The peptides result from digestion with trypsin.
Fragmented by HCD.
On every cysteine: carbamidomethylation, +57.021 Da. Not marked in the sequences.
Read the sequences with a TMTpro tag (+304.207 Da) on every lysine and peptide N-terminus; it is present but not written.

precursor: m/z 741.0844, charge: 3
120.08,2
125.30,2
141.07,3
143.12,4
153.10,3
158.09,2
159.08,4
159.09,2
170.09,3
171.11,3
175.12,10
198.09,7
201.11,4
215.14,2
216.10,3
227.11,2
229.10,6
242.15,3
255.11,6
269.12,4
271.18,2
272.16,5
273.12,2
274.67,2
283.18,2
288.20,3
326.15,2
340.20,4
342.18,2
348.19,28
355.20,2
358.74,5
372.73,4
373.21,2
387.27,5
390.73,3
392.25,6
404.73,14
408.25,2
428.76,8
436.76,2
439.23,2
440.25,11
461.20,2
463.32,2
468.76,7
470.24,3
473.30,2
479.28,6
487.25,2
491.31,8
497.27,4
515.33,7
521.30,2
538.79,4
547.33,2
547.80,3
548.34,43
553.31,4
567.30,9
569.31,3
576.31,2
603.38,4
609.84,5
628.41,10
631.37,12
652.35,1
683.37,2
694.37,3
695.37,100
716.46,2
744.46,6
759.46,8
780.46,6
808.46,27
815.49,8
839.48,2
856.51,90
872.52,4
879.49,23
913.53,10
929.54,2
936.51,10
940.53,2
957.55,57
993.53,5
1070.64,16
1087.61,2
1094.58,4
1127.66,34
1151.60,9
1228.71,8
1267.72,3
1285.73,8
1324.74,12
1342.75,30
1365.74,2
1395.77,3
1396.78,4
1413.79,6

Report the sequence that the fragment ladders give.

Neutral mass 2220.231 Da (precursor m/z 741.0844, 3+).

y ions, from the C-terminus, starting at water plus a proton (19.018):
y1 175.12: +156.10 = R
y2 288.20: +113.08 = L/I
y3 387.27: +99.07 = V
y4 515.33: +128.06 = Q
y5 628.41: +113.08 = L/I
y6 759.46: +131.05 = M
y7 856.51: +97.05 = P
y8 957.55: +101.04 = T
y9 1070.64: +113.09 = L/I
y10 1127.66: +57.02 = G
y11 1228.71: +101.05 = T
y12 1285.73: +57.02 = G
y13 1342.75: +57.02 = G
y14 1413.79: +71.04 = A
Step from the last y ion to MH+: 807.45 = an open gap

b fragments, read from the N-terminus, starting with one proton (1.007):
b1 392.25: +391.24 = S with the terminal +304.21
b2 491.31: +99.06 = V
b3 548.34: +57.03 = G
b4 695.37: +147.03 = M(+15.99)
b5 808.46: +113.09 = L/I
b6 879.49: +71.03 = A
b7 936.51: +57.02 = G
b8 993.53: +57.02 = G
b9 1094.58: +101.05 = T
b10 1151.60: +57.02 = G
b12 1365.74: +214.14 = a gap consistent with L/I + T

Spectrum assigned to SVGM[+15.9949]IAGGTGITPMLQVIR (calc. 2220.229 Da). The masses do not tell L from I, so that choice is not read from the ladders.

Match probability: 99%
Ions assigned:
141.07,internal GT-18
143.12,internal GI-28
158.09,y1-17
159.08,internal GT
171.11,internal GI
175.12,y1
198.09,internal GGT-18
201.11,internal PM-28
215.14,internal IT
216.10,internal GGT
229.10,internal PM
242.15,internal LQ
271.18,y2-17
272.16,internal TGI
273.12,internal GGTG
288.20,y2
342.18,internal PML
373.21,internal TGIT
387.27,y3
392.25,b1
428.76,y7(2+)
463.32,a2
470.24,internal PMLQ
473.30,b2-18
479.28,y8(2+)
491.31,b2
515.33,y4
548.34,b3
569.31,internal PMLQV
628.41,y5
631.37,b4-64
695.37,b4
744.46,b5-64
759.46,y6
780.46,a5
808.46,b5
815.49,b6-64
839.48,y7-17
856.51,y7
872.52,b7-64
879.49,b6
929.54,b8-64
936.51,b7
940.53,y8-17
957.55,y8
993.53,b8
1070.64,y9
1087.61,b10-64
1094.58,b9
1127.66,y10
1151.60,b10
1228.71,y11
1267.72,y12-18
1285.73,y12
1324.74,y13-18
1342.75,y13
1365.74,b12
1395.77,y14-18
1396.78,y14-18 isotope
1413.79,y14